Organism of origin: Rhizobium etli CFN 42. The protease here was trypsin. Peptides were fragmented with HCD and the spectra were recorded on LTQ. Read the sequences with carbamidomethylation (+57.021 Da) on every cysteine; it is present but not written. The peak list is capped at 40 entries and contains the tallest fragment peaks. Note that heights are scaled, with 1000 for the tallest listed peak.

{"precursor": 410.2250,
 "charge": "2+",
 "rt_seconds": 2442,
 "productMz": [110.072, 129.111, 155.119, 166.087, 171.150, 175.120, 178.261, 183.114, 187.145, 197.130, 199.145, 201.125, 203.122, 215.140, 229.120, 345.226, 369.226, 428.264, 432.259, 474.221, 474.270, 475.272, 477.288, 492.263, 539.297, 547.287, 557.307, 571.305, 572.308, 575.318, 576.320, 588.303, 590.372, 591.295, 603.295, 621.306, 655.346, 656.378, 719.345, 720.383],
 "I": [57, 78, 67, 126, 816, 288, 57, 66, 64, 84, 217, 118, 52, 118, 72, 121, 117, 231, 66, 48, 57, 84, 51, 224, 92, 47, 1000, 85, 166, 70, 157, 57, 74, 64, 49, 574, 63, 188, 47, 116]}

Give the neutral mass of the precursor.
818.435 Da, the result of (m/z minus 1.00728) times 2.

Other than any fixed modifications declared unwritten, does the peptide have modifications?
Yes, report oxidation on M6.

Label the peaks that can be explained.
a2 171.150, y1 175.120, b2 199.145, y4-CH4SO 428.264, y4 492.263, y5-CH4SO 557.307, y5-H2O 603.295, y5 621.306, y6-CH4SO 656.378

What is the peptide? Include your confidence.
VVEGLM(ox)R [99%]

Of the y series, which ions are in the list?
y1, y4 and y5.

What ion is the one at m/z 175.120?
At m/z 175.120: y1, corresponding to the last residue (R), charge 1+.

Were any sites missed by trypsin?
Missed sites: 0.

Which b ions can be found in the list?
b2.